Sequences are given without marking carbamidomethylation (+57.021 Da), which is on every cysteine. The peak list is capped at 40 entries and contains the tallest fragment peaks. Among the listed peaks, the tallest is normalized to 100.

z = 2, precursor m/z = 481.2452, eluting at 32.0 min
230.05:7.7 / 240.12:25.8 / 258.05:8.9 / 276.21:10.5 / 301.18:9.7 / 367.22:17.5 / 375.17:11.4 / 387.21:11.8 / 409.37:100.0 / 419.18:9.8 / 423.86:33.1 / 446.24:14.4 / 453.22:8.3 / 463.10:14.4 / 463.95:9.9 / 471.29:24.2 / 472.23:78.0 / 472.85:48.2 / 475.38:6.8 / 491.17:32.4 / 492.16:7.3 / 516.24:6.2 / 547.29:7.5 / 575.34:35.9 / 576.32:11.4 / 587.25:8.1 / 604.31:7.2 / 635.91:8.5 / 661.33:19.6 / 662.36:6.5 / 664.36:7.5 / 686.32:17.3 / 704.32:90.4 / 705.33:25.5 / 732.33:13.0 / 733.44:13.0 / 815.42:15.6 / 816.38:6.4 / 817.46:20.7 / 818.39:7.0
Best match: GSIEEAVEK
Conf.: 99%
Chemical formula: C40H68N10O17; Precursor mass error: -0.6 ppm; Explained intensity: 63%; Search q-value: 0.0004; Protein: ATP synthase subunit beta (atpD, P0ABB6); Position in protein: 448-456; Neutral mass: 960.476 Da; Residues whose order the peaks leave open: G1-S2
Fragment ions:
* 409.37 = y7^2
* 704.32 = y6
* 472.23 = precursor-H2O^2
* 575.34 = y5
* 240.12 = b3-H2O
* 705.33 = y6 M+1
* 817.46 = y7
* 686.32 = b7
* 815.42 = b8
* 446.24 = y4
* 387.21 = b4
* 576.32 = y5 M+1
* 375.17 = y3
* 276.21 = y2
* 258.05 = b3
* 587.25 = b6
* 230.05 = a3
* 818.39 = y7 M+1
* 816.38 = b8 M+1
* 516.24 = b5

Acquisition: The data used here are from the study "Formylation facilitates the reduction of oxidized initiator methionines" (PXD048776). Sample origin: Escherichia coli. The study asks how formylation or acetylation of initiator methionines affects their oxidation and their enzymatic reduction by methionine sulfoxide reductases. These two runs appear to be in vitro assays of a formylated MobB N-terminal substrate reduced by MsrA or by MsrB. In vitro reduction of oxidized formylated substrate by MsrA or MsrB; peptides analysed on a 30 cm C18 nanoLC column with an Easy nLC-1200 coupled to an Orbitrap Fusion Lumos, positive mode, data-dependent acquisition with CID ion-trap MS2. Conditions of this sample: method: C18 nanoLC, Orbitrap Fusion Lumos, positive mode, DDA CID. Enzyme: trypsin. Precursors were fragmented using CID. Fragment m/z values are accurate only to about 0.5.